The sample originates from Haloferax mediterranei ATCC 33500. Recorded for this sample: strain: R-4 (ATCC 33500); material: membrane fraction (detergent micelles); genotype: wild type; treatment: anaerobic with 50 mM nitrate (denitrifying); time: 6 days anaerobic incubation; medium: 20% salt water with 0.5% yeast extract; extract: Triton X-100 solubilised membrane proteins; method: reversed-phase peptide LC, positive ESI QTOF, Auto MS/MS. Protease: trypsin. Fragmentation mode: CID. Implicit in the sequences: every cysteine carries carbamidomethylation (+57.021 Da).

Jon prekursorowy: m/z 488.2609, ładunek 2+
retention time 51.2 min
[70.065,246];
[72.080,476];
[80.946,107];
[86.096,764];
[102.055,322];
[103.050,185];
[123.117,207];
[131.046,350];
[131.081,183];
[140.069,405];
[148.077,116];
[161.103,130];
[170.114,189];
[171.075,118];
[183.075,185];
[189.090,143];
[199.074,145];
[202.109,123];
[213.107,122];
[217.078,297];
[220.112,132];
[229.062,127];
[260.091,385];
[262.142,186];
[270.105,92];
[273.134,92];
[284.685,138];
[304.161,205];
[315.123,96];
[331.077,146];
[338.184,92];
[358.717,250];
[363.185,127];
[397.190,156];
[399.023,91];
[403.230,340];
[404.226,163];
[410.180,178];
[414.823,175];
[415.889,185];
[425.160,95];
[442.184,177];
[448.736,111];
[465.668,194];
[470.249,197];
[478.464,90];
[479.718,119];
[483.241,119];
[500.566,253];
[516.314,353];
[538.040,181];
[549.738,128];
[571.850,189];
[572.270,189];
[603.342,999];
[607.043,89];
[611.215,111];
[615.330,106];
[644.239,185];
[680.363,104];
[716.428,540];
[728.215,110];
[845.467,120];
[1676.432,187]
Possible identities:
1. (+43.01)-SEISIVER [favoured]
Neutral mass: 974.507 Da
Peak identities: 72.08 [V immonium] | 86.10 [L/I immonium] | 102.06 [E immonium] | 103.05 [a1] | 131.05 [b1] | 260.09 [b2] | 304.16 [y2] | 358.72 [y6(2+)] | 403.23 [y3] | 516.31 [y4] | 603.34 [y5] | 716.43 [y6] | 845.47 [y7]